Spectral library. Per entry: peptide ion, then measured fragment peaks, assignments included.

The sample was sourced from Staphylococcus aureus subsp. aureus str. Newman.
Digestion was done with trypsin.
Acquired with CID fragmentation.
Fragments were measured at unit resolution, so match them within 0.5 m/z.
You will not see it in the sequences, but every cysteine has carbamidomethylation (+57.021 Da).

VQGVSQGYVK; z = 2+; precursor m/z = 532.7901
m/z 194.16, intensità 2 | m/z 211.08, intensità 8 b2-NH3 | m/z 228.11, intensità 18 b2 | m/z 229.12, intensità 2 | m/z 246.16, intensità 2 y2
m/z 285.11, intensità 6 b3 | m/z 339.28, intensità 2 | m/z 356.09, intensità 6 | m/z 367.43, intensità 2 | m/z 384.21, intensità 7 b4
m/z 409.32, intensità 2 | m/z 415.33, intensità 2 | m/z 418.50, intensità 2 | m/z 426.29, intensità 2 | m/z 437.22, intensità 2
m/z 464.29, intensità 2 | m/z 466.22, intensità 3 y4 | m/z 474.36, intensità 6 | m/z 475.34, intensità 2 | m/z 476.25, intensità 2
m/z 477.96, intensità 2 | m/z 483.22, intensità 13 y9++ | m/z 483.97, intensità 2 | m/z 486.42, intensità 2 | m/z 488.44, intensità 3
m/z 490.02, intensità 2 | m/z 500.20, intensità 11 | m/z 501.17, intensità 8 | m/z 506.46, intensità 2 | m/z 510.00, intensità 6
m/z 511.07, intensità 3 | m/z 512.08, intensità 5 | m/z 514.45, intensità 7 | m/z 515.32, intensità 21 | m/z 517.29, intensità 2
m/z 518.31, intensità 2 | m/z 520.49, intensità 3 | m/z 521.14, intensità 5 | m/z 523.58, intensità 26 precursor-H2O++ | m/z 524.30, intensità 12
m/z 581.56, intensità 2 | m/z 583.42, intensità 2 | m/z 594.34, intensità 3 y5 | m/z 644.11, intensità 2 | m/z 660.09, intensità 2
m/z 668.96, intensità 2 | m/z 681.43, intensità 26 y6 | m/z 682.50, intensità 2 y6 M+1 | m/z 725.62, intensità 2 | m/z 780.51, intensità 7 y7
m/z 788.49, intensità 2 | m/z 789.47, intensità 2 | m/z 790.49, intensità 2 | m/z 801.40, intensità 2 b8-H2O | m/z 802.43, intensità 2
m/z 819.53, intensità 3 | m/z 835.39, intensità 5 | m/z 836.54, intensità 8 | m/z 837.47, intensità 100 y8 | m/z 838.44, intensità 6 y8 M+1
m/z 851.55, intensità 2 | m/z 917.24, intensità 2 | m/z 918.49, intensità 4 b9 | m/z 949.59, intensità 3
Estimated confidence: 0.99